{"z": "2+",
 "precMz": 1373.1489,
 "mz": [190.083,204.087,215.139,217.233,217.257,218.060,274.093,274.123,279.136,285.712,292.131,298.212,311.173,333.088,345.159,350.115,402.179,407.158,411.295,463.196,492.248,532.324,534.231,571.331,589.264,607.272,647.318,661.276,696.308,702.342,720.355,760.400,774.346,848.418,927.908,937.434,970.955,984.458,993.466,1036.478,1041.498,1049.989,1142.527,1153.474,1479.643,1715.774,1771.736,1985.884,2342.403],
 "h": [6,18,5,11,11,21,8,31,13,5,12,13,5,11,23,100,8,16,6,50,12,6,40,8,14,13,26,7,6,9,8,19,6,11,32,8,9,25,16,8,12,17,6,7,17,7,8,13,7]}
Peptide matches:
- SLYQDIQDDTKGDYETILLALC[+57.0215]GN (confident)
Calculated monoisotopic mass: 2744.2851 Da | Precursor error: -0.7 ppm | Share of listed intensity explained: 79% | Protein: Annexin A1a isoform X1 (anxa1a, A0A8M3AS99) | Protein's organism: Danio rerio
Assigned peaks: 190.08 -> y2, 350.12 -> y3, 463.20 -> y4, 534.23 -> y5, 647.32 -> y6, 760.40 -> y7, 492.25 -> b4, 607.27 -> b5, 720.36 -> b6, 848.42 -> b7, 1479.64 -> b13, 1771.74 -> b15, 1985.88 -> b17, 993.47 -> b17^2+, 1049.99 -> b18^2+, 333.09 -> y3-NH3, 589.26 -> b5-H2O, 702.34 -> b6-H2O, 927.91 -> b16-H2O^2+, 984.46 -> b17-H2O^2+, 1041.50 -> b18-NH3^2+, 215.14 -> internal TI, 218.06 -> internal C[+57.0215]G, 274.12 -> internal LC[+57.0215], 292.13 -> internal YQ, 298.21 -> internal LLA, 345.16 -> internal ALC[+57.0215], 402.18 -> internal ALC[+57.0215]G, 407.16 -> internal YQD, 411.30 -> internal ILLA

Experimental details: Organism: Danio rerio. The study asks how Notch signaling affects bone regeneration after mandibular injury in zebrafish, using pharmacological Notch inhibition and conditional transgenic Notch stimulation. Proteomics of the regenerating mandible tissue was used to examine how Notch shapes the metabolic landscape of the callus. Recorded for this sample: material: regenerating mandible tissue. The digestion used trypsin. The measurements were made on Q Exactive HF. Where isotope peaks gave a fragment's charge, it was converted to its singly charged m/z.